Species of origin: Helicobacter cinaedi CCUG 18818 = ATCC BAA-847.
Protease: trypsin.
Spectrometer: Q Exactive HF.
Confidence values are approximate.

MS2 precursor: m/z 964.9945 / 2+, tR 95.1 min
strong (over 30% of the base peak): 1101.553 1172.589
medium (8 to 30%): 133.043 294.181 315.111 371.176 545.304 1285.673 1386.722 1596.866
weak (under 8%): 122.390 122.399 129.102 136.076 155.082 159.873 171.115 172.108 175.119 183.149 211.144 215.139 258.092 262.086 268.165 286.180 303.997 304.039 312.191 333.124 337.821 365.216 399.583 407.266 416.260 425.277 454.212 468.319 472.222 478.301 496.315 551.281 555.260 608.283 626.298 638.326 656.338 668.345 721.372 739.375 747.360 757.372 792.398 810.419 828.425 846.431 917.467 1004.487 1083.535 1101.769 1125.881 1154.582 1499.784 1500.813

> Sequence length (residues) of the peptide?
18 residues.

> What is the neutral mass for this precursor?
1927.974 Da [(m/z − 1.00728) × 2].

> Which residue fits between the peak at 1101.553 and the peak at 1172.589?
Gap 71.036: alanine (A), residue mass 71.037.

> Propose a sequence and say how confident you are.
ATC[Carbamidomethyl]PLTLAPSAVSDEQLR (firm, 99%)

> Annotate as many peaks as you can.
133.043	Imm-C(cam)
155.082	b_2-H2O
175.119	y_1
183.149	PL-CO internal
211.144	PL internal
215.139	LT internal
258.092	C[Carbamidomethyl]P internal
262.086	TC[Carbamidomethyl] internal
294.181	PLT-H2O internal
312.191	PLT internal
315.111	b_3-H2O
333.124	b_3
371.176	C[Carbamidomethyl]PL internal
416.260	y_3
425.277	PLTL internal
472.222	TC[Carbamidomethyl]PL internal
496.315	PLTLA internal
545.304	y_4
551.281	y_10^2+
626.298	b_6-H2O
739.375	b_7-H2O
747.360	y_6
810.419	b_8-H2O
828.425	b_8
846.431	y_7
917.467	y_8
1101.553	y_10
1154.582	y_11-H2O
1172.589	y_11
1285.673	y_12
1386.722	y_13
1596.866	y_15

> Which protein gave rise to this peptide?
Aspartate--tRNA(Asp/Asn) ligase (aspS, A0AAI8MMG7), residues 553 to 570.

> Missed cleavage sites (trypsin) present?
There are none.